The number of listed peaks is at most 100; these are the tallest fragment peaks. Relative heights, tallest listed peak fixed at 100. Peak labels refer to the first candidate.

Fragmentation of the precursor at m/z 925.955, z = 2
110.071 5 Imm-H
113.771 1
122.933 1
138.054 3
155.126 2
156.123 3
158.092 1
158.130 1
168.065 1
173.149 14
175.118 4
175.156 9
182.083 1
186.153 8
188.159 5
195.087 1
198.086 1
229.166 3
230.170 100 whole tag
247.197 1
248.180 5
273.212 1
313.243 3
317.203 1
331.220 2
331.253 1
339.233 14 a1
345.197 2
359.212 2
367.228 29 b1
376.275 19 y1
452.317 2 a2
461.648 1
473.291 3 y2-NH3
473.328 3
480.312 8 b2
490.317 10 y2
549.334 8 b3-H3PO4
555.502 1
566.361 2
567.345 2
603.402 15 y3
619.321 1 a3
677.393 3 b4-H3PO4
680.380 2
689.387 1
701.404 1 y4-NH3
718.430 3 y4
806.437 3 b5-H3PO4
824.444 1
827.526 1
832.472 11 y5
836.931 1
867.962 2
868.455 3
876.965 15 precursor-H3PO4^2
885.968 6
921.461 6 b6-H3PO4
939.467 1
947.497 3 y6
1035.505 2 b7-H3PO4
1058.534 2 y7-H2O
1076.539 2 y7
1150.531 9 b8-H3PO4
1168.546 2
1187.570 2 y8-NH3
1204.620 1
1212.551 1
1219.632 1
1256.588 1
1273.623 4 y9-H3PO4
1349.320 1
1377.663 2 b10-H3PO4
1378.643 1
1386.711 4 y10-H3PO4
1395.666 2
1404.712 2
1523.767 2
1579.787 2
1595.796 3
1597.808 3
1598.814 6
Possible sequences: {"[TMT6plex]-HLS[Phospho]QEDNDLNK[TMT6plex]": "99%"}
Chemical formula: C69[13C]8H126N19[15N]2O29P
Calculated monoisotopic mass: 1849.8977 Da
Share of listed intensity explained: 68%
Cleavages seen: 9 of 10
Protein match: Coiled-coil domain-containing protein 82 (CCDC82, Q8N4S0)
Taxon: Homo sapiens

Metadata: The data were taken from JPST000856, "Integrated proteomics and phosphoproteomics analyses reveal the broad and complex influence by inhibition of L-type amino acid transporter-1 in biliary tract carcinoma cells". The sample under study is from Homo sapiens. Conditions of this sample: strain: HuCCT1; material: biliary tract cancer cells; extract: IMAC phosphopeptide enrichment. Digestion enzyme: trypsin. Measurements were performed with Q Exactive as the instrument.